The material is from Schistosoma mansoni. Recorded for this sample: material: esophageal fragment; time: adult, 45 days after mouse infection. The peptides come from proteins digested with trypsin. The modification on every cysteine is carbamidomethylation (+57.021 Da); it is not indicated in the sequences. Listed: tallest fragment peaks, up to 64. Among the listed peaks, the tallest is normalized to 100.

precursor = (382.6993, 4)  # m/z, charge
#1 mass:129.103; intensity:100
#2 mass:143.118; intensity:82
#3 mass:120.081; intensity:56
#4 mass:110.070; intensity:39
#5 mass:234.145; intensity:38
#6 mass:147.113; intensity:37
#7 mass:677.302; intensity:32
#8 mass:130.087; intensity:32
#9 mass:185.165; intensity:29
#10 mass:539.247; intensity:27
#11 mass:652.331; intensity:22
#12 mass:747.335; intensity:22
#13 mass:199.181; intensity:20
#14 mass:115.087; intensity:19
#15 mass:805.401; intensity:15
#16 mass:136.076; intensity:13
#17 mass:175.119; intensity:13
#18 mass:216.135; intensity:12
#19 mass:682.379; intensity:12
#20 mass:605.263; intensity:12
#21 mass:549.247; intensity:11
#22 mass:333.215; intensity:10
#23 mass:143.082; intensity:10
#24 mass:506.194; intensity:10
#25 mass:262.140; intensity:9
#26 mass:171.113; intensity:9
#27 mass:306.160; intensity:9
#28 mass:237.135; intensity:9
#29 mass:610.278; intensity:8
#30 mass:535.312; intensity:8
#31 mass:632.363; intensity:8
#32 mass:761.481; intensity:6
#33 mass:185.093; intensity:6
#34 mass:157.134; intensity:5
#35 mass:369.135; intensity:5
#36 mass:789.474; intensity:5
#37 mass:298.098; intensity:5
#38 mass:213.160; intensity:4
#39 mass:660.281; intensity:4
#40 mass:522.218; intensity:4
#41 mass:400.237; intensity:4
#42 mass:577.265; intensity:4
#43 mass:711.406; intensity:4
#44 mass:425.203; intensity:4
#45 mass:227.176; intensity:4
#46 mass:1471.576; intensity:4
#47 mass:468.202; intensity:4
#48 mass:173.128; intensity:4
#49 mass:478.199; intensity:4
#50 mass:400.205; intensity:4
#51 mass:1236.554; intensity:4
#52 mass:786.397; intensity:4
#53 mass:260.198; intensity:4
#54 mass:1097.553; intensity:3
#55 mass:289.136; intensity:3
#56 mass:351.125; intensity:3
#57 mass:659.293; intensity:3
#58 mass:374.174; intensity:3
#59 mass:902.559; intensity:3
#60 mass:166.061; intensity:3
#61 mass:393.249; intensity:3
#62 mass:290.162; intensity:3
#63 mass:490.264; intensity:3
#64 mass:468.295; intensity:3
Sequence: AAVHCAHVFTTVSK - very high
Precursor mass error: +1.1 ppm
Intensity explained: 52%
Bonds covered: 9 of 13
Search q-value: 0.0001
Source protein: Glycogen [starch] synthase (A0A3Q0KCW2)
Position in protein: 260-273
Taxon: Schistosoma mansoni
Precursor neutral mass: 1526.768 Da
Residues the ladder does not order: V3-C5
Interpreted peaks:
  110.07 imm(H)
  115.09 a(2)
  120.08 imm(F)
  129.10 y(1)-H2O
  130.09 y(1)-NH3
  143.08 b(2)
  147.11 y(1)
  216.14 y(2)-H2O
  234.15 y(2)
  333.22 y(3)
  369.14 internal-HCA
  374.17 b(7)²⁺
  468.20 internal-AVHC
  506.19 internal-HCAH
  535.31 y(5)
  539.25 b(5)
  610.28 b(6)
  682.38 y(6)
  747.34 b(7)